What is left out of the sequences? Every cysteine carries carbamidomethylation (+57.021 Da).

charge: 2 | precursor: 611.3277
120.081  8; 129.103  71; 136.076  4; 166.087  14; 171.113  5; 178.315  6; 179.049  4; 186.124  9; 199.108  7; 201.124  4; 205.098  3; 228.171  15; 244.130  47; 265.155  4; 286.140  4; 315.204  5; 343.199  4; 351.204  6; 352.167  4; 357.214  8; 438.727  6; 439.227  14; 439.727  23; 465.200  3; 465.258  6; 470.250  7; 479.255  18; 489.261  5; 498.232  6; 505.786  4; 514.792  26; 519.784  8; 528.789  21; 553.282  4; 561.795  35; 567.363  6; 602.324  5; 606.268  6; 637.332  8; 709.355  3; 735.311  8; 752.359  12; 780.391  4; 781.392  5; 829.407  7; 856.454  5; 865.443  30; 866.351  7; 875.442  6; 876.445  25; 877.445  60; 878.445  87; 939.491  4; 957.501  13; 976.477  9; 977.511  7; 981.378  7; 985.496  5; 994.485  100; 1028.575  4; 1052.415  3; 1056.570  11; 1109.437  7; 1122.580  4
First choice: VKELDRDTVF
Est. probability: 99%
Alternative assignments: none found
PTMs: none
Molecular formula: C54H88N14O18
Mass error: +0.6 ppm
Explained intensity: 39%
Source protein: Alpha-1-antitrypsin (SERPINA1, P01009)
Position in protein: 197-206
Species: Homo sapiens
Observed mass: 1220.641 Da
Order not fixed by the main ion series: R6-D7
Peak annotations: 120.08 (immonium F), 166.09 (y1+), 228.17 (b2+), 265.16 (y2+), 357.21 (b3+), 470.25 (b8-H2O++), 479.26 (b8++), 519.78 (b9-H2O++), 528.79 (b9++), 553.28 (y9-NH3++), 561.80 (y9++), 602.32 (p-H2O++), 637.33 (y5+), 752.36 (y6+), 856.45 (b7+), 865.44 (y7+), 939.49 (b8-H2O+), 957.50 (b8+), 976.48 (y8-H2O+), 994.49 (y8+), 1028.58 (a9+), 1056.57 (b9+), 1122.58 (y9+)

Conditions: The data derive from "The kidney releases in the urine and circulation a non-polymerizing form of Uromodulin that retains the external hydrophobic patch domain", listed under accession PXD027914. The specimen is from Homo sapiens. The sample: method: Orbitrap Fusion Lumos, chymotrypsin digest, EThcD. Digestion: chymotrypsin. The technique used to fragment the peptides was HCD.